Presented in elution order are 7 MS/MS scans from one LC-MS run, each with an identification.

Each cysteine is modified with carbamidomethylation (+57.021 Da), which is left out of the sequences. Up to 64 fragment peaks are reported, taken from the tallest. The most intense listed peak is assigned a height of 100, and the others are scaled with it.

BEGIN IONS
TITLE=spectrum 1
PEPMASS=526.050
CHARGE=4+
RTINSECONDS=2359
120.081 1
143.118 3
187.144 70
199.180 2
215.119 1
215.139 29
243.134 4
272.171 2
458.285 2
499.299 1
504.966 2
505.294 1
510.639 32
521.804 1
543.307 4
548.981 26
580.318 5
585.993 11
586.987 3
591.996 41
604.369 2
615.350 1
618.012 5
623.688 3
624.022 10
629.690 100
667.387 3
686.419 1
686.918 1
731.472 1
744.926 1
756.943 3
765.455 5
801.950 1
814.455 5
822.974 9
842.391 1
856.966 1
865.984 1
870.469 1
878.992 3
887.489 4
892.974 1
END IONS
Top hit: TLLEDGTFKVRVVTRNPR
Match confidence: fairly high, 90%
Peaks accounted for:
mz,ion
629.690,y16(3+)
187.144,a2
591.996,y15(3+)
510.639,y13(3+)
215.139,b2
548.981,y14(3+)
822.974,y14(2+)
814.455,y14-NH3(2+)
765.455,y13(2+)
887.489,y15(2+)
243.134,internal LE
756.943,y13-NH3(2+)
667.387,y17(3+)
604.369,y10-NH3(2+)
272.171,y2
499.299,y8(2+)
686.918,y11(2+) 13C
120.081,Imm-F
686.419,y11(2+)

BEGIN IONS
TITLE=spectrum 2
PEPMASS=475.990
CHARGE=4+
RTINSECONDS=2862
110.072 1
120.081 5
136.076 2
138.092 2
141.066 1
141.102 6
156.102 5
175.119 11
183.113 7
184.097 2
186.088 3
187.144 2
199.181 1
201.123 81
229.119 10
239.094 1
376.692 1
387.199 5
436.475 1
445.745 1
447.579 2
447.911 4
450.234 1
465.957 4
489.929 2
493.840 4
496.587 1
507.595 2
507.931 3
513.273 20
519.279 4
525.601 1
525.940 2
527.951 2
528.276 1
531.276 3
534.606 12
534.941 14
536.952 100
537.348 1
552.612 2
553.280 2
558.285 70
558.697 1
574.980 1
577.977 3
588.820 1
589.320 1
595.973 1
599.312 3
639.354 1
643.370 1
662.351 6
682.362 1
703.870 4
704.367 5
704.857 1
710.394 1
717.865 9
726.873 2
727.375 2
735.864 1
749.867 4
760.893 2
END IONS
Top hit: DLANM[+15.9949]FRFYALRPDR
Match confidence: fairly high, 90%
Peaks accounted for:
mz,ion
201.123,a2
558.285,y13(3+)
534.941,y12(3+) 13C
534.606,y12(3+)
175.119,y1
229.119,b2
662.351,y10-NH3(2+)
387.199,y3
120.081,Imm-F
519.279,y8(2+)
186.088,internal AN
136.076,Imm-Y
447.579,y10(3+)
735.864,y11-NH3(2+)
589.320,y9-NH3(2+) 13C
445.745,y7(2+)
710.394,y6-NH3
588.820,y9-NH3(2+)
639.354,y5-NH3
496.587,y11(3+)
595.973,y14(3+)

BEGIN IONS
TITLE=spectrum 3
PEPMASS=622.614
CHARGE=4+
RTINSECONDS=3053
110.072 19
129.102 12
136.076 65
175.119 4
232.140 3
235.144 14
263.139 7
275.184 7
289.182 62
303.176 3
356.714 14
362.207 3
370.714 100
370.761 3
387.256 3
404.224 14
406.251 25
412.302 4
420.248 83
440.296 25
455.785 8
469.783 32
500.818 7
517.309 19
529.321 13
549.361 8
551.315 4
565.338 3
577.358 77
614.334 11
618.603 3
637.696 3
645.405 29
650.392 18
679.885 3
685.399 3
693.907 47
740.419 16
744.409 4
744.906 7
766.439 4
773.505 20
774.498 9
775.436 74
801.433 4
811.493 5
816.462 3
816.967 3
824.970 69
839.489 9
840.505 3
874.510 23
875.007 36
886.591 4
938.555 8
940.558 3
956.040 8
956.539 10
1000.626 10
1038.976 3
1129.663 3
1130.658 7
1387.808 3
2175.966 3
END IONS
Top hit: RLGLHYVVYSGLENIKKLTAGR
Match confidence: high, 99%
Peaks accounted for:
mz,ion
370.714,b6(2+)
420.248,b7(2+)
577.358,b5
775.436,y14(2+)
824.970,y15(2+)
136.076,Imm-Y
289.182,b5(2+)
693.907,y13(2+)
875.007,y16(2+) 13C
469.783,b8(2+)
645.405,y6
440.296,b4
874.510,y16(2+)
773.505,y7
517.309,y5
110.072,Imm-H
650.392,y12(2+)
740.419,b6
404.224,y4
235.144,internal YV-CO
614.334,b11-H2O(2+)
956.539,y17(2+) 13C
1000.626,y9
839.489,b7
938.555,b8
549.361,a5
956.040,y17(2+)
263.139,internal YV
744.906,b13(2+) 13C
500.818,y9(2+)
811.493,a7
766.439,y14-H2O(2+)
175.119,y1
744.409,b13(2+)
886.591,y8
801.433,b14(2+)
412.302,a4
551.315,b9(2+)
816.967,y15-NH3(2+) 13C
1129.663,y10
637.696,y17(3+)
565.338,y10(2+)
679.885,b12(2+)
387.256,y7(2+)
816.462,y15-NH3(2+)
303.176,y3
232.140,y2
362.207,internal YVV
685.399,y13-NH3(2+)

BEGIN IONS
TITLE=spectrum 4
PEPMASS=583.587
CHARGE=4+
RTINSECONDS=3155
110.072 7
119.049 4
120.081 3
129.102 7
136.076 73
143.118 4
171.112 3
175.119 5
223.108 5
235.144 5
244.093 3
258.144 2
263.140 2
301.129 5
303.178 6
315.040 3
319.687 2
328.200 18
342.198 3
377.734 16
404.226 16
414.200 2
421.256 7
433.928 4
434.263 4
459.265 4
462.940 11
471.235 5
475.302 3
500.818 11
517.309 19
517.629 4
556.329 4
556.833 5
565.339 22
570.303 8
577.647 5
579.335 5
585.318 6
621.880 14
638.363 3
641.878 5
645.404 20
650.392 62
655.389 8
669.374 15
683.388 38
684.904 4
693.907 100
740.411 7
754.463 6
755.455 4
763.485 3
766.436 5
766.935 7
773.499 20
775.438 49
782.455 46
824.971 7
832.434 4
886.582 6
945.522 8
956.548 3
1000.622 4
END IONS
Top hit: LGLHYVVYSGLENIKKLTAGR
Match confidence: high, 99%
Peaks accounted for:
mz,ion
693.907,y13(2+)
136.076,Imm-Y
650.392,y12(2+)
775.438,y14(2+)
782.455,b7
683.388,b6
565.339,y10(2+)
645.404,y6
773.499,y7
517.309,y5
404.226,y4
621.880,y11(2+)
500.818,y9(2+)
462.940,y13(3+)
945.522,b8
655.389,a6
824.971,y15(2+)
110.072,Imm-H
766.935,y14-H2O(2+) 13C
421.256,b4
303.178,y3
886.582,y8
754.463,a7
301.129,internal HY
471.235,internal GLHY
766.436,y14-H2O(2+)
641.878,y12-NH3(2+)
556.833,y10-H2O(2+) 13C
175.119,y1
235.144,internal YV-CO
1000.622,y9
434.263,y12(3+) 13C
433.928,y12(3+)
684.904,y13-H2O(2+)
556.329,y10-H2O(2+)
143.118,a2
342.198,b6(2+)
244.093,internal EN
171.112,b2
414.200,internal GLEN
263.140,internal YV
258.144,internal SGL

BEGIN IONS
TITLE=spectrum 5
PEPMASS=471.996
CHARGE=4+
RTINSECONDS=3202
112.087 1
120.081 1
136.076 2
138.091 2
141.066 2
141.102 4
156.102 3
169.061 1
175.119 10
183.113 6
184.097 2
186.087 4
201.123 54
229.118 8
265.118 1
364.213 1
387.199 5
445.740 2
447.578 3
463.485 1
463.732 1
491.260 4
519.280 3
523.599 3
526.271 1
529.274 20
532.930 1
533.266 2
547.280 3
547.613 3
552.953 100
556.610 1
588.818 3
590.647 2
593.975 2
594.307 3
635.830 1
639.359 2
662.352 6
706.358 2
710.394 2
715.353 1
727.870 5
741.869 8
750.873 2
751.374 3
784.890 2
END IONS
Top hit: DLANMFRFYALRPDR
Match confidence: high, 99%
Peaks accounted for:
mz,ion
552.953,y13(3+)
201.123,a2
529.274,y12(3+)
175.119,y1
229.118,b2
662.352,y10-NH3(2+)
727.870,y11-NH3(2+)
387.199,y3
491.260,y11(3+)
186.087,internal AN
588.818,y9-NH3(2+)
519.280,y8(2+)
447.578,y10(3+)
784.890,y12-NH3(2+)
136.076,Imm-Y
639.359,y5-NH3
590.647,y14(3+)
710.394,y6-NH3
120.081,Imm-F
112.087,Imm-R-NH3
526.271,y4-NH3
364.213,y6(2+)

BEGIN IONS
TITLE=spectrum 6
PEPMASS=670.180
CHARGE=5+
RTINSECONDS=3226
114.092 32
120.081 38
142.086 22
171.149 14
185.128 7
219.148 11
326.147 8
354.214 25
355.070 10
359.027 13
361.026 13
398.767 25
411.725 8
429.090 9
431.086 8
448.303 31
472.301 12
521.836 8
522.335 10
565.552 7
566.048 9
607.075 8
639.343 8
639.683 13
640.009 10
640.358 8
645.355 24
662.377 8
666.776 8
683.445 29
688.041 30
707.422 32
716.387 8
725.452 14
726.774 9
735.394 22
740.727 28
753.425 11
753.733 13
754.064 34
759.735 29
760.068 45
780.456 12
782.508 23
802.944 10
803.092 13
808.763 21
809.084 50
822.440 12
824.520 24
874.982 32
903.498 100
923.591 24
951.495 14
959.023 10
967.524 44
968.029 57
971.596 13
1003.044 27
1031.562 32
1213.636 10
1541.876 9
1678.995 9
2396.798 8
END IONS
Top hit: [+42.0106]-VDKKLVVVFGGTGAQGGSVARTLLEDGTFKVR
Match confidence: fairly high, 95%
Peaks accounted for:
mz,ion
903.498,y17(2+)
968.029,y18(2+) 13C
760.068,y23(3+) 13C
967.524,y18(2+)
120.081,Imm-F
874.982,y16(2+)
114.092,a1
1031.562,y20(2+)
707.422,y6
688.041,y20(3+)
759.735,y23(3+)
740.727,y22(3+)
1003.044,y19(2+)
354.214,y6(2+)
645.355,y18(3+)
824.520,b7
923.591,b8
142.086,b1
808.763,y24(3+)
725.452,b6
951.495,y8
822.440,y7
753.425,y13(2+)
959.023,y18-NH3(2+)
802.944,y14(2+)
1541.876,b15
411.725,y7(2+)
666.776,p-NH3(5+)

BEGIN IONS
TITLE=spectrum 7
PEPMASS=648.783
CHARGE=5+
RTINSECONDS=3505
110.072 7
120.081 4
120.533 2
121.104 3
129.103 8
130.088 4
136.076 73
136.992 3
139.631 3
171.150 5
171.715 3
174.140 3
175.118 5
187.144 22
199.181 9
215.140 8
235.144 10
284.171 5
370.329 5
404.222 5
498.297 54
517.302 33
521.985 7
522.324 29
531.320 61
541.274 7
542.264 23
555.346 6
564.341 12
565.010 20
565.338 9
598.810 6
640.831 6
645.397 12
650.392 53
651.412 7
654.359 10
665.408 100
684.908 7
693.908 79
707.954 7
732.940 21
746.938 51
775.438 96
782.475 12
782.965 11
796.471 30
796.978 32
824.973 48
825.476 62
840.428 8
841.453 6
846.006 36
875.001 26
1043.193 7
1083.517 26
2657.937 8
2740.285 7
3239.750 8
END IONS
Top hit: LLADLARRLGLHYVVYSGLENIKKLTAGR
Match confidence: fairly high, 90%
Peaks accounted for:
mz,ion
665.408,b12(2+)
775.438,y14(2+)
693.908,y13(2+)
136.076,Imm-Y
825.476,y15(2+) 13C
531.320,b14(3+)
498.297,b13(3+)
650.392,y12(2+)
746.938,b13(2+)
824.973,y15(2+)
846.006,b15(2+)
517.302,y5
796.978,b14(2+) 13C
796.471,b14(2+)
187.144,internal LT-CO
645.397,y6
564.341,b15(3+)
199.181,a2
565.338,y10(2+)
215.140,internal LT
684.908,y13-H2O(2+)
110.072,Imm-H
404.222,y4
175.118,y1

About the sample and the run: Source organism: Homo sapiens. The digestion used trypsin. Which fragmentation method? HCD.